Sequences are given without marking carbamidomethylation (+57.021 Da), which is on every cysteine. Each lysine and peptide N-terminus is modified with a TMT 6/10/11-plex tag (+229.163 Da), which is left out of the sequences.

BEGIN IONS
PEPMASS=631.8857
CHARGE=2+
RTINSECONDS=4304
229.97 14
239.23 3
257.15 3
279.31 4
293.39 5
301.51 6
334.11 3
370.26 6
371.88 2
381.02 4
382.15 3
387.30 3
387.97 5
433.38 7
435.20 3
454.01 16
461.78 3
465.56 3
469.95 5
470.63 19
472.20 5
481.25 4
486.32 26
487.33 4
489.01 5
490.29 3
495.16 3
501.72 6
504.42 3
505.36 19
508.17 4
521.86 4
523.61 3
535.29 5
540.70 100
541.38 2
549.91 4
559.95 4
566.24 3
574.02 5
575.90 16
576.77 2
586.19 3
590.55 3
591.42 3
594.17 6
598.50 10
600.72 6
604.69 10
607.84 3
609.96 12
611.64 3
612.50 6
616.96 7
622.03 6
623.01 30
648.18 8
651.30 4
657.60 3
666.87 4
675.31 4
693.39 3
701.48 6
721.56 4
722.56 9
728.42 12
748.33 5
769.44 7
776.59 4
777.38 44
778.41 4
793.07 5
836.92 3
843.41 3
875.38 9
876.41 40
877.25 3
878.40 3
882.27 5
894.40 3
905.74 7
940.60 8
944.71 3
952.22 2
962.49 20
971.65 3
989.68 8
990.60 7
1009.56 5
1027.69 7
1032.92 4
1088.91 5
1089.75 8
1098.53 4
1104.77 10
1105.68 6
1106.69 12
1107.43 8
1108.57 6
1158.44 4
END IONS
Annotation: b5 at 777.38, b6 at 876.41, precursor-H2O++ at 623.01, y4 at 486.32, y8 at 962.49, y6 at 728.42, y7 at 875.38, b3 at 535.29, b5 13C at 778.41, y4 13C at 487.33, y3 at 387.30, y2-NH3 at 257.15, b6 13C at 877.25
Possible peptides:
1. ASFLEVLVR	very strong
Mods: only the fixed ones | Chemical formula: C56[13C]4H100N13[15N]O15 | Theoretical neutral mass: 1261.7597 Da | Mass error: -2.3 ppm | Bonds covered: 5 of 8 | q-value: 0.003 | Organism: Homo sapiens | Specificity: one end was not made by the enzyme | Stretches of unproven order: L4-E5, L7-R9

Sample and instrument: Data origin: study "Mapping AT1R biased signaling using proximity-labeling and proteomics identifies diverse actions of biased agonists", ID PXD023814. The sample comes from Homo sapiens. The study maps proteins near the angiotensin II type 1 receptor (AT1R) after stimulation with six ligands of different bias (full agonist, partial agonist, G protein-biased and beta-arrestin-biased agonists) at 90 s, 10 min and 60 min, using APEX peroxidase proximity labeling in receptor-overexpressing cells. Biotinylated proteins were enriched and quantified by multiplexed TMT proteomics, with four independent experiments per time point. Sample conditions: material: cells (streptavidin-enriched proximity-labeled proteins); genotype: doxycycline-inducible AT1R-APEX overexpression; extract: biotin-streptavidin enrichment; method: TMT multiplexed labeling, Orbitrap. The enzyme used for digestion was trypsin. The method of fragmentation was CID. MS2 resolution: low (0.5 m/z tolerance).